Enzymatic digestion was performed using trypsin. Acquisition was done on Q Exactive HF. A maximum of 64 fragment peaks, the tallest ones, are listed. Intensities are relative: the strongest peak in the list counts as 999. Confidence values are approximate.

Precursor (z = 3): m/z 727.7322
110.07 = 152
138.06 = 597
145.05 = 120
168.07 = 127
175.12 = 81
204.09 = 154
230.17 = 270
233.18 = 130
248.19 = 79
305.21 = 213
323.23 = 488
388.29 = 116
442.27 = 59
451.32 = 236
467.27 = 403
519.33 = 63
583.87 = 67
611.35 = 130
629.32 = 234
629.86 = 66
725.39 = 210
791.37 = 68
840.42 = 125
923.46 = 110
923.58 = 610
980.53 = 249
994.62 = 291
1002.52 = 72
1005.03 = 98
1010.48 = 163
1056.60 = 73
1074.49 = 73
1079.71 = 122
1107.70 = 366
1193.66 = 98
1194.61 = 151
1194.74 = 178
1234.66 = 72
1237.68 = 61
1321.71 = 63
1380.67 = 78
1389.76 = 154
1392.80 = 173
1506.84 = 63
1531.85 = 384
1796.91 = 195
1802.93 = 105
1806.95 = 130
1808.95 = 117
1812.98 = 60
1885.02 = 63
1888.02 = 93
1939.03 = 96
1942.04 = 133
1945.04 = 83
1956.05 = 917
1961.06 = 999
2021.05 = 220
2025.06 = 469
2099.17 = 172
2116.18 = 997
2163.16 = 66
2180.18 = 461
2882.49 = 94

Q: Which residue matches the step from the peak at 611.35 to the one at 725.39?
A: Delta = 114.04; match: asparagine (N) (residue mass 114.04).

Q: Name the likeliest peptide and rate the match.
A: {"(tmtpro)-K(tmtpro)ADALSM(ox)DNC(cam)K(tmtpro)": "confident"}

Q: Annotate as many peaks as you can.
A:
- 305.21: cleaved tag
- 451.32: y1
- 611.35: y2
- 725.39: y3
- 840.42: y4
- 923.46: y5-CH4SO
- 923.58: b3
- 994.62: b4
- 1010.48: y6-CH4SO
- 1074.49: y6
- 1079.71: a5
- 1107.70: b5
- 1194.61: y8-CH4SO
- 1194.74: b6
- 1380.67: y10-CH4SO
- 1392.80: b8-CH4SO
- 1506.84: b9-CH4SO